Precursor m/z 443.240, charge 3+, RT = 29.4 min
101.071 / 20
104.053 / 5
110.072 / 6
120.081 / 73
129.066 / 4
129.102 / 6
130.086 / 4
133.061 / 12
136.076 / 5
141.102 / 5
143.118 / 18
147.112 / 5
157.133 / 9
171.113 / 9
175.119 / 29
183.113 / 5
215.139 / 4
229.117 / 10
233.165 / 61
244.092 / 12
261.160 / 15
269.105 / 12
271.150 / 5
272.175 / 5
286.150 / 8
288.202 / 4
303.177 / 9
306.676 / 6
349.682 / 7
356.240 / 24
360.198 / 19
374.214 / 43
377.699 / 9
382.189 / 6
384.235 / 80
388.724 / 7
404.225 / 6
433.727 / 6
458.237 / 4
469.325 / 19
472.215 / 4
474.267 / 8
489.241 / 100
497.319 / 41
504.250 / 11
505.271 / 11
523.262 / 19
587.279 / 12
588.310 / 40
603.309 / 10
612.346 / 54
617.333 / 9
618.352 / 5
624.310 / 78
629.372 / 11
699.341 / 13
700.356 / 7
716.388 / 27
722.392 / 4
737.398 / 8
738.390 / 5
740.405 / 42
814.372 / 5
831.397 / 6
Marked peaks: 175.12 y1, 303.18 y2, 374.21 y3, 489.24 y4, 588.31 y5, 831.40 y7, 271.15 b3, 384.24 b4, 497.32 b5, 612.35 b6, 306.68 b6 2+, 740.41 b7, 286.15 y2-NH3, 472.22 y4-NH3, 699.34 y6-NH3, 349.68 y6-H2O 2+, 814.37 y7-NH3, 722.39 b7-H2O, 356.24 a4, 469.33 a5, 143.12 internal GI-CO, 171.11 internal GI, 229.12 internal ID, 244.09 internal DQ, 101.07 Q immonium
Match: RGGIIDQVDAQR
Confidence in the match: 0.99
Monoisotopic mass: 1326.7004 Da
Explained intensity: 54%
Cleavages seen: 9 of 11
Neutral mass: 1326.698 Da
Probably mixed in: FLTYGQR (2+, m/z 442.73): 261.16 b2, 360.20 y3, 523.26 y4, 624.31 y5, 737.40 y6

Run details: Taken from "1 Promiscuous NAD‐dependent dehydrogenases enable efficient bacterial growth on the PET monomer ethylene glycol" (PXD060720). The sample is from Paracoccus denitrificans SD1. Sample details: material: cells. The proteins had been digested by trypsin. Precursors were fragmented using HCD; instrument: Orbitrap Exploris 480.